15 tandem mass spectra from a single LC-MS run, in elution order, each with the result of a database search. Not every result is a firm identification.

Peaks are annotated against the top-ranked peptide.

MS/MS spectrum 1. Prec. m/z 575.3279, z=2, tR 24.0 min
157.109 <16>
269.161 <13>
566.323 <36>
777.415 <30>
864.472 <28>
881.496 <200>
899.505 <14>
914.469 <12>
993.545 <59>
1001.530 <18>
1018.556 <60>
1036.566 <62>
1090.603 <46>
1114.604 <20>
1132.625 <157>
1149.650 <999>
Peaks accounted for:
269.161 → y2
566.323 → parent-18^2
864.472 → b8-17
881.496 → b8
993.545 → y9
1001.530 → b9-17
1018.556 → b9
1149.650 → parent
Call: RSPRVLGDHL
Reliability: 50%
Alternatives: RPSVLRGDHL - 40%
The fragments do not clearly separate these candidates.

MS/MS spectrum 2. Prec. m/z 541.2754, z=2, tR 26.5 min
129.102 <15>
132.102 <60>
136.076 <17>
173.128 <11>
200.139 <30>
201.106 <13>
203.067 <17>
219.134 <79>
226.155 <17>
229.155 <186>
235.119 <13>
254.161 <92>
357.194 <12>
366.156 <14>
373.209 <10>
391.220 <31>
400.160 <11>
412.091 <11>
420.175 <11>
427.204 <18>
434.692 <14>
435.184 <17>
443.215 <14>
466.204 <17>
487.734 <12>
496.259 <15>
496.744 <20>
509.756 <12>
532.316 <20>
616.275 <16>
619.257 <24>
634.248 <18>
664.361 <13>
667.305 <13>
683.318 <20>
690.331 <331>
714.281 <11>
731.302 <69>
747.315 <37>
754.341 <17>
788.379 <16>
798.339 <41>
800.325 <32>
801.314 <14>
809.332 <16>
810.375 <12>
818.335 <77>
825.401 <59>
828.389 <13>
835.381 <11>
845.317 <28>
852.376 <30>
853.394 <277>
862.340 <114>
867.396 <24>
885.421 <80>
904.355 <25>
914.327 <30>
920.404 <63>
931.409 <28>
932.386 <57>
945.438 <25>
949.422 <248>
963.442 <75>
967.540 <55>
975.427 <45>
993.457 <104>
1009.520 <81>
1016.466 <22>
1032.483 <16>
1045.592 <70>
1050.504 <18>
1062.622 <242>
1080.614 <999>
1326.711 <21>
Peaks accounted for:
132.102 → y1
136.076 → immonium Y
229.155 → y2
254.161 → b2
373.209 → b3-18
391.220 → b3
427.204 → b7^2
690.331 → b6
810.375 → y7-18
825.401 → a7
828.389 → y7
835.381 → b7-18
853.394 → b7
Call: RPHPSDYPL
Reliability: 98%
Alternatives: none found
Share of listed intensity explained: 25% | Protein match: Sec1 family domain-containing protein 2 (SCFD2, Q8WU76) | Order not fixed by the main ion series: R1-P2, P4-D6
Further peaks fit a co-eluting peptide: MPKM(+15.99)DQDSL, charge 2, m/z 540.74; its peaks: y2 219.134, b3 357.194, b5 619.257, b6 747.315, y7 852.376, b7 862.340

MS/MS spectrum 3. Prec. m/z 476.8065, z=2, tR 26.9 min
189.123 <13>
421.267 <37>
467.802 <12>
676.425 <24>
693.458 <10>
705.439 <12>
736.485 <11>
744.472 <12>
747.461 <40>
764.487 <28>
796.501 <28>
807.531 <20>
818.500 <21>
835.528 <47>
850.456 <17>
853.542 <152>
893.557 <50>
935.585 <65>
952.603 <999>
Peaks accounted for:
189.123 → y2
467.802 → parent-18^2
676.425 → b6-17
693.458 → b6
747.461 → b7-17
764.487 → b7
796.501 → y8
807.531 → a8
818.500 → b8-17
835.528 → b8
952.603 → parent
Call: RPRLVAAAV
Reliability: 80%
Alternatives: RLRAVPAAV - 5%
The fragments do not clearly separate these candidates.

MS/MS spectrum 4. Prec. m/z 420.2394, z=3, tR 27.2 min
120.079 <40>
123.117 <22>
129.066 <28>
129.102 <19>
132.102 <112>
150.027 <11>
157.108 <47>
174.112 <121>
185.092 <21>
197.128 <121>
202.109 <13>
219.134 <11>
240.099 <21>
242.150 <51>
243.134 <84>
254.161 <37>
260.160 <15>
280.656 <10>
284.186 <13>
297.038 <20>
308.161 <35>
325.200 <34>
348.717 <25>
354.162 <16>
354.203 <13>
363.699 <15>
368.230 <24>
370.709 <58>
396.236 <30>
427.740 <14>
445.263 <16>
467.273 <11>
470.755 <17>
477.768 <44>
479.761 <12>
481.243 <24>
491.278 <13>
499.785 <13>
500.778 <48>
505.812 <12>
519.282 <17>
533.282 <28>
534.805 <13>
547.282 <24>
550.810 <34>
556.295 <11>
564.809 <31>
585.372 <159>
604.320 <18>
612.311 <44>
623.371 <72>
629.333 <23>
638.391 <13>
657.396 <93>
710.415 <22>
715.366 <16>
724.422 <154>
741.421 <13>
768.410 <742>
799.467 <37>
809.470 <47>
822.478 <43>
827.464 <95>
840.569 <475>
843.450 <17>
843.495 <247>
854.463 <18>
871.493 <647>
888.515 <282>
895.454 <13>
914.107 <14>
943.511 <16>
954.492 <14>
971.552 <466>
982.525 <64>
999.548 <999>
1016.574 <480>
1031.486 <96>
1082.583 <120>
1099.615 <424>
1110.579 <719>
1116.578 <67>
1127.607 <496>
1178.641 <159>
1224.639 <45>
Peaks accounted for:
120.079 → immonium F
132.102 → y1
242.150 → y2-18
243.134 → y2-17
254.161 → b2
260.160 → y2
325.200 → b3
354.203 → b7-17^2
396.236 → b4
427.740 → b8-17^2
467.273 → b5
491.278 → b9-18^2
533.282 → internal RTFQ
623.371 → b6
724.422 → b7
843.495 → a8
854.463 → b8-17
871.493 → b8
971.552 → a9
982.525 → b9-17
999.548 → b9
1099.615 → a10
1110.579 → b10-17
1127.607 → b10
Call: RPAAARTFQQI
Reliability: 99%
Alternatives: none found
Share of listed intensity explained: 54% | Protein match: 2-oxoglutarate dehydrogenase complex component E1 (OGDH, Q02218) | Order not fixed by the main ion series: R1-P2

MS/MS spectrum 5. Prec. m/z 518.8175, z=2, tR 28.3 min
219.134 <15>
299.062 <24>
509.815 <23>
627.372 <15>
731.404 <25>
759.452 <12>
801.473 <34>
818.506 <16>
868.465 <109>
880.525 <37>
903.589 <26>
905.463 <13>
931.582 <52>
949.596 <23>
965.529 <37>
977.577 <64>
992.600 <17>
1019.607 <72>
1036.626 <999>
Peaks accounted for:
219.134 → y2
509.815 → parent-18^2
627.372 → y6
801.473 → b7-17
818.506 → b7
880.525 → y8
903.589 → a8
931.582 → b8
1036.626 → parent
Call: RPRPPTLLS
Reliability: 90%
Alternatives: none found
Share of listed intensity explained: 75% | Protein match: Eukaryotic translation initiation factor 3 subunit B (EIF3B, P55884) | Order not fixed by the main ion series: P2-R3, P4-L7

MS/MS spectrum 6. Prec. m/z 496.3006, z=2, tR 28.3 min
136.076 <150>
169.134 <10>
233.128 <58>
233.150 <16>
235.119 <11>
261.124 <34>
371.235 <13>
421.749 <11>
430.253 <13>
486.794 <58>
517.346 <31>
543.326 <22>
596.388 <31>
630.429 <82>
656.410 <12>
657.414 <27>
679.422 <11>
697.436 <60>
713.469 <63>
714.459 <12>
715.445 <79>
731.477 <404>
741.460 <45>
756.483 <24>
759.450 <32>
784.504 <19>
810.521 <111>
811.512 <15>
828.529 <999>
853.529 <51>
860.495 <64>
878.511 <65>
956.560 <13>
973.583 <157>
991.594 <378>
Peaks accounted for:
136.076 → immonium Y
233.128 → a2
233.150 → y2
261.124 → b2
421.749 → b7-18^2
517.346 → y4
596.388 → internal PTIRK
630.429 → y5
697.436 → internal PTIRKT
713.469 → y6-18
731.477 → y6
759.450 → b6
810.521 → y7-18
828.529 → y7
860.495 → b7
991.594 → parent
Call: YPTIRKTL
Reliability: 99%
Alternatives: none found
Share of listed intensity explained: 79% | Protein match: Vacuolar protein sorting-associated protein 33A (VPS33A, Q96AX1) | Order not fixed by the main ion series: R5-K6

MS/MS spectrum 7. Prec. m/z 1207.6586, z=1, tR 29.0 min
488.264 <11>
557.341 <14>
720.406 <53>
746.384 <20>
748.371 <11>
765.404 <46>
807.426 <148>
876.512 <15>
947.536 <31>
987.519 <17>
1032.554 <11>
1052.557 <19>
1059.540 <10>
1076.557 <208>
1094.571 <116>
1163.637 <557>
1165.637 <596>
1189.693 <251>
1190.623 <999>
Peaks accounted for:
488.264 → b4
557.341 → y5
720.406 → y6
807.426 → b6
876.512 → y7
947.536 → y8
987.519 → b8-18
1059.540 → b9-17
1076.557 → b9
1190.623 → parent-17
Call: YPARYRPTAL
Reliability: 99%
Alternatives: none found
Share of listed intensity explained: 48% | Protein match: Rho-related GTP-binding protein RhoV (RHOV, Q96L33) | Order not fixed by the main ion series: Y1-P2, P7-A9

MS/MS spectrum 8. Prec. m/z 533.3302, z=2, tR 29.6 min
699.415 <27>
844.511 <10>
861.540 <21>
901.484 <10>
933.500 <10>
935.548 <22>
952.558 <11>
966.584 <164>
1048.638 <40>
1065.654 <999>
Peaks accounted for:
699.415 → y6
844.511 → b7-17
861.540 → b7
935.548 → y8-17
952.558 → y8
1065.654 → parent
Call: LPRPQLRSV
Reliability: 90%
Alternatives: none found
Share of listed intensity explained: 83% | Protein match: Sedoheptulokinase (SHPK, Q9UHJ6) | Order not fixed by the main ion series: P2-R3, P4-R7, S8-V9

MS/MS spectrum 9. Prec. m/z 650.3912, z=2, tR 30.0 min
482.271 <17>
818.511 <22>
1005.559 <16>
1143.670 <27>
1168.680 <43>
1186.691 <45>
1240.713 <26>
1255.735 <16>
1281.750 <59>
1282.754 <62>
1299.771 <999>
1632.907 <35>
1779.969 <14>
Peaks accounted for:
482.271 → b4
818.511 → y7
1143.670 → y10
1168.680 → b10
1299.771 → parent
Call: RPIDTSRLTKI
Reliability: 90%
Alternatives: none found
Share of listed intensity explained: 80% | Protein match: Eukaryotic translation initiation factor 4 gamma 1 (EIF4G1, Q04637) | Order not fixed by the main ion series: P2-D4, T5-K10

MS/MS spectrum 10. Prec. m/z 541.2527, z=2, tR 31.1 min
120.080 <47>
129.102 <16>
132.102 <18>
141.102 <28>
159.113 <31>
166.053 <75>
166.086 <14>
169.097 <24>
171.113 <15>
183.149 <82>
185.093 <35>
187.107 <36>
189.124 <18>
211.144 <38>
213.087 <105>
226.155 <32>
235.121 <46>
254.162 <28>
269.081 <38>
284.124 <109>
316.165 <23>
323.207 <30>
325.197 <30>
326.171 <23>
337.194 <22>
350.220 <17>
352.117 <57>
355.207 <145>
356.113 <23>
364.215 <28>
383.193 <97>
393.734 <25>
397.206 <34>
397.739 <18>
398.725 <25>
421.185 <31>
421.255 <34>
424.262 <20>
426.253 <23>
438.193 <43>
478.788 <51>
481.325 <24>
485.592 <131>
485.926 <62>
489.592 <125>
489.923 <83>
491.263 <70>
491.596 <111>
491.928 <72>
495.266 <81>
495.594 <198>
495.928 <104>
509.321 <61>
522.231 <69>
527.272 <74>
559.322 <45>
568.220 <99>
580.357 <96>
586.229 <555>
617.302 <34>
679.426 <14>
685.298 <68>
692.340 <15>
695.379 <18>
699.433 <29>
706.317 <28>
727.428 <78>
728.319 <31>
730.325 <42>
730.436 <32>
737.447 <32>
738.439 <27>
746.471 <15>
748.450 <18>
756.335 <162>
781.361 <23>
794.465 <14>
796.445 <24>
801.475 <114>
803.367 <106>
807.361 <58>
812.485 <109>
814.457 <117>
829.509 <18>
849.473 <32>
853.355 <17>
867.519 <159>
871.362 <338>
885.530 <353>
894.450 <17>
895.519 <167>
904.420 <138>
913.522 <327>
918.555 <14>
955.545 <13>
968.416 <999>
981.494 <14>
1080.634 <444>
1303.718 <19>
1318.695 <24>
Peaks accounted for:
166.053 → y1
183.149 → a2
211.144 → b2
284.124 → internal PDA
326.171 → b3
352.117 → y3
383.193 → internal PDAV
397.206 → b4
421.185 → internal PHGE
522.231 → y5-64
568.220 → y5-18
586.229 → y5
617.302 → internal PDAVPH
685.298 → y6
692.340 → y7-64
756.335 → y7
807.361 → y8-64
853.355 → y8-18
871.362 → y8
904.420 → y9-64
968.416 → y9
Call: LPDAVPHGEM(+15.99)
Reliability: 99%
Alternatives: none found
Share of listed intensity explained: 39% | Protein match: DNA replication licensing factor MCM5 (MCM5, P33992) | Order not fixed by the main ion series: P6-H7, G8-E9

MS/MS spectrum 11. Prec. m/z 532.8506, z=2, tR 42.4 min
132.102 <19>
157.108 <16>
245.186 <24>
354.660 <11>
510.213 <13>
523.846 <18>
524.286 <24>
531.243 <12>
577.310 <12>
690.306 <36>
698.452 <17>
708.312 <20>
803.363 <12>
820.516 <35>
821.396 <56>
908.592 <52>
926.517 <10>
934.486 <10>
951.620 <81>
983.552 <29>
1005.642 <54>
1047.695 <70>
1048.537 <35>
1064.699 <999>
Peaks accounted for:
132.102 → y1
245.186 → y2
523.846 → parent-18^2
698.452 → y6
820.516 → b7
908.592 → y8
1064.699 → parent
Call: RPLPSIRIL
Reliability: 90%
Alternatives: none found
Share of listed intensity explained: 70% | Protein match: Intermembrane lipid transfer protein VPS13B (VPS13B, Q7Z7G8) | Order not fixed by the main ion series: P2-L3, P4-R7

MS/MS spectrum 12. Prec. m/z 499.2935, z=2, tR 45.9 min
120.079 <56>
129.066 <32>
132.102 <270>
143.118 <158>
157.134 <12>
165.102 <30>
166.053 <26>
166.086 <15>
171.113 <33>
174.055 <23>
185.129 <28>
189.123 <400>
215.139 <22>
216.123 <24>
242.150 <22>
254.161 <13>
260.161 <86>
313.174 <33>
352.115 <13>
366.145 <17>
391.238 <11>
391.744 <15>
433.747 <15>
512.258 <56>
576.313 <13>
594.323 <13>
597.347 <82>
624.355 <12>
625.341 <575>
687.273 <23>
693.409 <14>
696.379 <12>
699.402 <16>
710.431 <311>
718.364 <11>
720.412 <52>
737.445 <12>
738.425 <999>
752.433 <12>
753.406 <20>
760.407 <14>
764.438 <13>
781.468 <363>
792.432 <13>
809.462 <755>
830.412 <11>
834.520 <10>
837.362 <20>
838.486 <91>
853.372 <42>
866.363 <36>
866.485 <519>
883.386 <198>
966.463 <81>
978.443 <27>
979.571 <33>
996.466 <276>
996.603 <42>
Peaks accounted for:
129.066 → internal AG
132.102 → y1
157.134 → internal LA-28
171.113 → y2-18
185.129 → internal LA
189.123 → y2
242.150 → y3-18
254.161 → b2
260.161 → y3
313.174 → b6^2
433.747 → b9^2
512.258 → b5
597.347 → a6
625.341 → b6
710.431 → a7
720.412 → b7-18
738.425 → b7
781.468 → a8
792.432 → b8-17
809.462 → b8
838.486 → a9
866.485 → b9
Call: RPNSGLLAGL
Reliability: 99%
Alternatives: none found
Share of listed intensity explained: 78% | Protein match: Adenine DNA glycosylase (MUTYH, Q9UIF7) | Order not fixed by the main ion series: R1-P2, N3-G5

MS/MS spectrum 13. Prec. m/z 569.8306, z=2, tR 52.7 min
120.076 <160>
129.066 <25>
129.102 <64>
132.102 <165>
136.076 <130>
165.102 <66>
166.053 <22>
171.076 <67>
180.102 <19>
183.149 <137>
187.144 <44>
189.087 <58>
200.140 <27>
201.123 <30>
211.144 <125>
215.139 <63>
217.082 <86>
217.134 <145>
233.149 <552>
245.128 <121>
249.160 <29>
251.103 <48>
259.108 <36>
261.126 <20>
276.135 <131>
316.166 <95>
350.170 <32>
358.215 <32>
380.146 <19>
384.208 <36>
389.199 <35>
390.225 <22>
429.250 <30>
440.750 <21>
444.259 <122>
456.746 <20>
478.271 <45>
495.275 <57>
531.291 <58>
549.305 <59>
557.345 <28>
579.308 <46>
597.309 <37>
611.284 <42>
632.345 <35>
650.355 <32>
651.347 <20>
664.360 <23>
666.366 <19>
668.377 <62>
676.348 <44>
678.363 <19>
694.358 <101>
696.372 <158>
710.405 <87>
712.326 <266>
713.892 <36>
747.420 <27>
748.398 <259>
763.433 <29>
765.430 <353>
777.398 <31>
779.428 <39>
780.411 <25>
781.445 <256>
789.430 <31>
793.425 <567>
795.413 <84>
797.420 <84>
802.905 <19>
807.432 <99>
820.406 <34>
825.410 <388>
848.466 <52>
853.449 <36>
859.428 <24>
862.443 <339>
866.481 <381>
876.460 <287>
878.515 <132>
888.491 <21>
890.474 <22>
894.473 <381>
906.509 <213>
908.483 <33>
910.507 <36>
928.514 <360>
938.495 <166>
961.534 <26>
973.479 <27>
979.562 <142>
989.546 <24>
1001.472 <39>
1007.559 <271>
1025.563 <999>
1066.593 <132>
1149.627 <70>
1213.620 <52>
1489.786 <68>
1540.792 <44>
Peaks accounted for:
132.102 → y1
136.076 → immonium Y
183.149 → a2
211.144 → b2
215.139 → y2-18
233.149 → y2
316.166 → internal PFA
350.170 → internal SYV
358.215 → b3
429.250 → b4
444.259 → internal PFAK
531.291 → internal PFAKS
557.345 → b5
694.358 → internal PFAKSY
710.405 → y6
763.433 → y7-18
781.445 → y7
789.430 → b7-18
807.432 → b7
878.515 → a8
888.491 → b8-18
906.509 → b8
910.507 → y8-18
928.514 → y8
979.562 → a9
989.546 → b9-18
1007.559 → b9
1025.563 → y9
Call: IPFAKSYVTL
Reliability: 99%
Alternatives: none found
Share of listed intensity explained: 40% | Protein match: Monocarboxylate transporter 9 (SLC16A9, Q7RTY1) | Order not fixed by the main ion series: S6-Y7

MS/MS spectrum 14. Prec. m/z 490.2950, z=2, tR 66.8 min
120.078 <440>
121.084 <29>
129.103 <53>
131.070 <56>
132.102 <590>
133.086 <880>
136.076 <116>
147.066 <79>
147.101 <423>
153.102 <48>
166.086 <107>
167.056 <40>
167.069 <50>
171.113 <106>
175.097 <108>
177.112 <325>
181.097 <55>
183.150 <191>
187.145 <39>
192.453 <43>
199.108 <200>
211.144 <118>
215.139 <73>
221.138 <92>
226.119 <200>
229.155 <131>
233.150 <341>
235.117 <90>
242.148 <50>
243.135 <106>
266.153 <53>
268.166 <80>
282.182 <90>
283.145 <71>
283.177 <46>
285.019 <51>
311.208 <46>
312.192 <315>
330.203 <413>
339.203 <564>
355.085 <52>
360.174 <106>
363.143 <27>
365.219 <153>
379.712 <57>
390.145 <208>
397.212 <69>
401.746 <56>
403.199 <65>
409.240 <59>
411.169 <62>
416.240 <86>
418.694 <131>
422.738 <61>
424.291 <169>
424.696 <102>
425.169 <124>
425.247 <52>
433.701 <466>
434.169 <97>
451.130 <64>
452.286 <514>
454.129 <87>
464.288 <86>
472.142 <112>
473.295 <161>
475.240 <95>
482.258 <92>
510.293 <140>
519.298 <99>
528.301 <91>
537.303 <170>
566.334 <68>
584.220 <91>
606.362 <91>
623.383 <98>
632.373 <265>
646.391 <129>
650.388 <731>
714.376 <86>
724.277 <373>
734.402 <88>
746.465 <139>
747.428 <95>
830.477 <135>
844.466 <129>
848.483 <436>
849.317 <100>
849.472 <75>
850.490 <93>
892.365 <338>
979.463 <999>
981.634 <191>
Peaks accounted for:
132.102 → y1
183.150 → a2
211.144 → b2
215.139 → y2-18
233.150 → y2
311.208 → a3
312.192 → y3-18
330.203 → y3
339.203 → b3
424.291 → a4
452.286 → b4
510.293 → y5-18
528.301 → y5
537.303 → internal PQIPT
623.383 → y6-18
632.373 → b6-18
650.388 → b6
830.477 → b8-18
848.483 → b8
849.472 → y8-17
Call: LPQIPTPTL
Reliability: 99%
Alternatives: none found
Share of listed intensity explained: 35% | Protein match: RING finger protein 214 (RNF214, Q8ND24) | Order not fixed by the main ion series: L1-P2, P5-T6

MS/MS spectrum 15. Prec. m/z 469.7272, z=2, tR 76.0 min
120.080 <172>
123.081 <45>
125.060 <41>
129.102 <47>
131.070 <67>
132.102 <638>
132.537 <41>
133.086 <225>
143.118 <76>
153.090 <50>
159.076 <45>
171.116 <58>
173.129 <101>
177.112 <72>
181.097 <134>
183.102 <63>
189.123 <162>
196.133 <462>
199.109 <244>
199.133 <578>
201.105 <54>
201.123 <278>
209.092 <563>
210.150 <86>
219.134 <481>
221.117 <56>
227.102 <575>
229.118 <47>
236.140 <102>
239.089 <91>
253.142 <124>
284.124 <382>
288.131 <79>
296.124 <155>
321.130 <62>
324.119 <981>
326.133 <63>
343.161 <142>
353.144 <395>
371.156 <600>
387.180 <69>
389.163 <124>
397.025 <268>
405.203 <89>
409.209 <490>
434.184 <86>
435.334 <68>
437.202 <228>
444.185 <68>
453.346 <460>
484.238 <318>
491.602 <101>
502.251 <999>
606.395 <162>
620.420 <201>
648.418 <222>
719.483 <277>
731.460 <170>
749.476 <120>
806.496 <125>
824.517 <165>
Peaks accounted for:
132.102 → y1
181.097 → a2
201.123 → y2-18
209.092 → b2
219.134 → y2
284.124 → internal PEG
296.124 → a3
324.119 → b3
371.156 → internal PEGS
405.203 → y4
409.209 → a4
437.202 → b4
484.238 → y5-18
502.251 → y5
Call: (-17.03)-QPDLPEGSL
Reliability: 99%
Alternatives: none found
Share of listed intensity explained: 47% | Protein match: Protein THEMIS2 (THEMIS2, Q5TEJ8) | Order not fixed by the main ion series: Q1-P2, E6-G7

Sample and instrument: The sample was obtained from Homo sapiens. Sample conditions: strain: C1R.B*07:02; material: B-lymphoblastoid cells; genotype: transfected with HLA-B*07:02; treatment: uninfected; extract: HLA class I peptides immunopurified with W6/32 antibody; fraction: pool 4. Note that the peptides were measured with no protease digestion. Instrument of acquisition: Q Exactive.